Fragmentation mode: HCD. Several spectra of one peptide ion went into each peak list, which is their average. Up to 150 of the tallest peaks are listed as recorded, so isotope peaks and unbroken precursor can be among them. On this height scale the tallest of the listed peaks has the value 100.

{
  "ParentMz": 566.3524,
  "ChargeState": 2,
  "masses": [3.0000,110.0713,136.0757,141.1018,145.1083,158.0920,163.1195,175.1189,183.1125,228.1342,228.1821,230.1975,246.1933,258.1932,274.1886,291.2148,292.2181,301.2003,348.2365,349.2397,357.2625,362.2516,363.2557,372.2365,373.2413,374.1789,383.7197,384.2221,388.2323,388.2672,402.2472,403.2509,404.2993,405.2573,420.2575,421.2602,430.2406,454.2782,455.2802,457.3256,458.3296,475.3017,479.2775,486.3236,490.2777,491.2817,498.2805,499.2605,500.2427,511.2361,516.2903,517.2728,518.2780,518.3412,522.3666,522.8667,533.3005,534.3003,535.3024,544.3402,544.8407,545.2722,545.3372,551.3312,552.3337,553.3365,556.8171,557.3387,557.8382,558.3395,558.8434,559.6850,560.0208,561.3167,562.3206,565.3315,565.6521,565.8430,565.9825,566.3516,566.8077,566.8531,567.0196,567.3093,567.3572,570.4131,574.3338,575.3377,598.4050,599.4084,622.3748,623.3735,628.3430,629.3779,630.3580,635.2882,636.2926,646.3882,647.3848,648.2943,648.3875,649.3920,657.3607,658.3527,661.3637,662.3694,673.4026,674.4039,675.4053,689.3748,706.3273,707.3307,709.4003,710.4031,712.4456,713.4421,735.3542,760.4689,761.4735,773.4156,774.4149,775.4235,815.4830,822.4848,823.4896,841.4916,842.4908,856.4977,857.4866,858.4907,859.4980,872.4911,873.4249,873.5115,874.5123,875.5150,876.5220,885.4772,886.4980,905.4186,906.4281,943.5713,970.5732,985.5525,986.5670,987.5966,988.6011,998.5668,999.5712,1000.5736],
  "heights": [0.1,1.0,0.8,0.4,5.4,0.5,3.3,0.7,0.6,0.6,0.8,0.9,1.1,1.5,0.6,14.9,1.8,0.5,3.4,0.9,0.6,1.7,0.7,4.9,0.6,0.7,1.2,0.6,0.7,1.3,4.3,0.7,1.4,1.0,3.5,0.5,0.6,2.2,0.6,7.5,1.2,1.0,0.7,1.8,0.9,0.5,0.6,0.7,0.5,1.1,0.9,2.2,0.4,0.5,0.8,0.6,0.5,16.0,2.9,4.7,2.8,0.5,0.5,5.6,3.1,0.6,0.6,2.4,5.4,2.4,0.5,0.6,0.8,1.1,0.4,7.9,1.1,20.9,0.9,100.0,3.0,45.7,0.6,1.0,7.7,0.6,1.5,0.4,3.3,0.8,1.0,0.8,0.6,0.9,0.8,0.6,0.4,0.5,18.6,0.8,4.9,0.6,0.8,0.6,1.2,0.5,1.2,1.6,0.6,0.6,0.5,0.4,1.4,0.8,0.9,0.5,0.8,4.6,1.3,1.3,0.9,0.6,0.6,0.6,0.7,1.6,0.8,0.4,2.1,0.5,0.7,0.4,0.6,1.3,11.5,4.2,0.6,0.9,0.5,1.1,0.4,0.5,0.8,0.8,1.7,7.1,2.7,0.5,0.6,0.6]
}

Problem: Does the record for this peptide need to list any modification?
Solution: Yes, namely an iTRAQ 4-plex tag on the N-terminus and an iTRAQ 4-plex tag on K7.

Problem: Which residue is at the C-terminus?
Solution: K (lysine).

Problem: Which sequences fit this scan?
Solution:
#1 (itraq4)-INIINEK(itraq4) | 95%

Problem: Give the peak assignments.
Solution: 566.3516 -> parent 2+ | 566.8531 -> parent 2+ isotope | 647.3848 -> y(4) | 534.3003 -> y(3) | 291.2148 -> y(1) | 874.5123 -> y(6) | 567.3572 -> parent 2+ 2nd isotope | 457.3256 -> a(3) | 145.1083 -> cleaved tag | 557.8382 -> parent-NH3 2+ | 648.3875 -> y(4) isotope | 372.2365 -> b(2) | 760.4689 -> y(5) | 402.2472 -> y(2)-H2O | 875.5150 -> y(6) isotope | 420.2575 -> y(2) | 598.4050 -> b(4) | 535.3024 -> y(3) isotope | 558.3395 -> parent-NH3 2+ isotope | 517.2728 -> y(3)-NH3 | 857.4866 -> y(6)-NH3 | 292.2181 -> y(1) isotope | 841.4916 -> b(6) | 258.1932 -> b(1) | 761.4735 -> y(5) isotope | 458.3296 -> a(3) isotope | 516.2903 -> y(3)-H2O | 712.4456 -> b(5) | 629.3779 -> y(4)-H2O | 230.1975 -> a(1) | 599.4084 -> b(4) isotope | 630.3580 -> y(4)-NH3 | 842.4908 -> b(6) isotope | 403.2509 -> y(2)-H2O isotope | 274.1886 -> y(1)-NH3 | 649.3920 -> y(4) 2nd isotope | 876.5220 -> y(6) 2nd isotope | 570.4131 -> a(4) | 373.2413 -> b(2) isotope | 228.1342 -> int. NI | 713.4421 -> b(5) isotope | 421.2602 -> y(2) isotope | 858.4907 -> y(6)-NH3 isotope | 558.8434 -> parent-NH3 2+ 2nd isotope | 856.4977 -> y(6)-H2O | 518.2780 -> y(3)-NH3 isotope

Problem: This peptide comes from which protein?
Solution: Protein PFC0760c (PFC0760c, O77384), residues 1263 to 1269 (not unique: other genes encoding it, 1).

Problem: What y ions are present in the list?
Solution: y1, y2, y3, y4, y5 and y6.

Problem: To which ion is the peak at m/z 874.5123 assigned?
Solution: m/z 874.5123 is due to y(6), that is, the last 6 residues (NIINEK), charge 1+.